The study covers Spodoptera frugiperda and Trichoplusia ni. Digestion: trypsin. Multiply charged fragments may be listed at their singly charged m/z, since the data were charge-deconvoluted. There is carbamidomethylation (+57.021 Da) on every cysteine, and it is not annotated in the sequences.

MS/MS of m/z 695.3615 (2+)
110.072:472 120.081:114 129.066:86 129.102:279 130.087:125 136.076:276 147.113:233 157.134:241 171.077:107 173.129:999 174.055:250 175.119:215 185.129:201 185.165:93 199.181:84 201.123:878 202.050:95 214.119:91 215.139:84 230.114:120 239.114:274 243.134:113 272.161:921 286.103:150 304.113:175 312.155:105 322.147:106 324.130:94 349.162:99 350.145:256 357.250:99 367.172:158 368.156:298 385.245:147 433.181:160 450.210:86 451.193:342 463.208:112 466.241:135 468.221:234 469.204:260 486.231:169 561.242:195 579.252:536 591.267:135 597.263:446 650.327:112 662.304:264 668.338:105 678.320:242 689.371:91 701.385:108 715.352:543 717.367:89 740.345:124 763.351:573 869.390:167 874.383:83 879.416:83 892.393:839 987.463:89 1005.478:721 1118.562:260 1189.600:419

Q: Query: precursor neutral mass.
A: 1388.708 Da, found by subtracting 1.00728 from the m/z and multiplying the difference by 2.

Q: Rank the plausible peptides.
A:
1. TVALLETAQCGAR 0.99

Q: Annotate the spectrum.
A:
int(GA) 129.066
int(AL-CO) 157.134
a2 173.129
y1 175.119
int(AL) 185.129
b2 201.123
int(LE-CO) 215.139
int(LE) 243.134
b3 272.161
a4 357.250
b4 385.245
y4 463.208
y5 591.267
y6 662.304
y7 763.351
y8-H2O 874.383
y8 892.393
y9-H2O 987.463
y9 1005.478
y10 1118.562
y11 1189.600

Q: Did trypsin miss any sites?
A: Missed sites: 0.

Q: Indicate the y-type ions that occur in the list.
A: y1, y4, y5, y6, y7, y8, y9, y10 and y11.

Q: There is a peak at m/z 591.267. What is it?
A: The peak at m/z 591.267 comes from y5, that is, the last 5 residues (QCGAR), charge 1+.